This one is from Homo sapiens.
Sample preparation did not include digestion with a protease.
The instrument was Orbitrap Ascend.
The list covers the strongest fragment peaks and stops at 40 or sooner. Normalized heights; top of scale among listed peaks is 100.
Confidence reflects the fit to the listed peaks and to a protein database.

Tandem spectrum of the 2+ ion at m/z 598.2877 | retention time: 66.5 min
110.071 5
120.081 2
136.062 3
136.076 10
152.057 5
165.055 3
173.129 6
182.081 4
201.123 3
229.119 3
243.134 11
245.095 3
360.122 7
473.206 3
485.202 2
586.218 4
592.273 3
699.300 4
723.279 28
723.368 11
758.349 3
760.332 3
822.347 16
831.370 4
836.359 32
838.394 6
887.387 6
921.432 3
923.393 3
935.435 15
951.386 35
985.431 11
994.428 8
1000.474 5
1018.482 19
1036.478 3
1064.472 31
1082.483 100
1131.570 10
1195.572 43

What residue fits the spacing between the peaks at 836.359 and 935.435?
The gap comes to 99.076. The residue that fits is valine (V), residue mass 99.068.

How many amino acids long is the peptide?
The peptide has 10 residues.

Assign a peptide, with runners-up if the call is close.
IPM(+15.99)DPEHVEL (99%)

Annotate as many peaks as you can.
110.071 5 imm. H
120.081 2 unknown
136.062 3 unknown
136.076 10 unknown
152.057 5 unknown
165.055 3 unknown
173.129 6 unknown
182.081 4 unknown
201.123 3 internal VE-CO
229.119 3 internal VE
243.134 11 y2-H2O
245.095 3 internal PM(+15.99)
360.122 7 internal PM(+15.99)D
473.206 3 b4
485.202 2 unknown
586.218 4 internal PM(+15.99)DPE
592.273 3 internal PEHVE
699.300 4 b6
723.279 28 internal PM(+15.99)DPEH
723.368 11 y6
758.349 3 unknown
760.332 3 unknown
822.347 16 unknown
831.370 4 unknown
836.359 32 b7
838.394 6 y7
887.387 6 unknown
921.432 3 y8-CH4SO
923.393 3 unknown
935.435 15 b8
951.386 35 unknown
985.431 11 y8
994.428 8 unknown
1000.474 5 b9-CH4SO
1018.482 19 y9-CH4SO
1036.478 3 a9
1064.472 31 b9
1082.483 100 y9
1131.570 10 unknown
1195.572 43 parent

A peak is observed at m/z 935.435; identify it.
At m/z 935.435 the ion is b8, which denotes the first 8 residues (IPMDPEHV), charge 1+.

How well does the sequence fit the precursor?
The calculated m/z equals 598.2868; accordingly, the error equals +1.5 ppm.